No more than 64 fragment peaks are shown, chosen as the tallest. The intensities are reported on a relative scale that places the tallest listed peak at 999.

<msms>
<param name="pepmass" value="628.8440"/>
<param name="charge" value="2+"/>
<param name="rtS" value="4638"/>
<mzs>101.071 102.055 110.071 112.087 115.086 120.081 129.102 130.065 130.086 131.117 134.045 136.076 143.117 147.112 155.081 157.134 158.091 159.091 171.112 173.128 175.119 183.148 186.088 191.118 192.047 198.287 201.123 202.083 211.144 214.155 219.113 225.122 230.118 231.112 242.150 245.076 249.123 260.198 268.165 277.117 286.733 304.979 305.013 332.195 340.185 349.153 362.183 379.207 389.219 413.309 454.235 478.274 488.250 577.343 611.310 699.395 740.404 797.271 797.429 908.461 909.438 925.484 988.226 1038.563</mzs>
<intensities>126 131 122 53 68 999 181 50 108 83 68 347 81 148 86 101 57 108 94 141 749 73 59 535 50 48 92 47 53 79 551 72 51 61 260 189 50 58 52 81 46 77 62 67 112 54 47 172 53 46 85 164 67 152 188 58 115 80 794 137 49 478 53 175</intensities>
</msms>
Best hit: AFLQGYVVGFR (confidence 99%)
Modified residues: none
Elemental formula: C61H89N15O14
Calculated monoisotopic mass: 1255.6713 Da
Error: +1.7 ppm
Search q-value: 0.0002
Precursor neutral mass: 1255.673 Da
Interpreted peaks:
- immonium Q, 101.071
- immonium R-NH3, 112.087
- immonium F, 120.081
- immonium Y, 136.076
- y1-NH3+, 158.091
- y1+, 175.119
- int(QG), 186.088
- a2+, 191.118
- int(LQ-CO), 214.155
- b2+, 219.113
- int(LQ), 242.150
- b3+, 332.195
- y3-NH3+, 362.183
- y3+, 379.207
- int(FLQ), 389.219
- y4+, 478.274
- y5+, 577.343
- y6+, 740.404
- y7+, 797.429
- y8-NH3+, 908.461
- y8+, 925.484
- y9+, 1038.563

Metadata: For digestion, trypsin was used. Tandem mass spectra were obtained on Q Exactive HF-X by means of HCD fragmentation.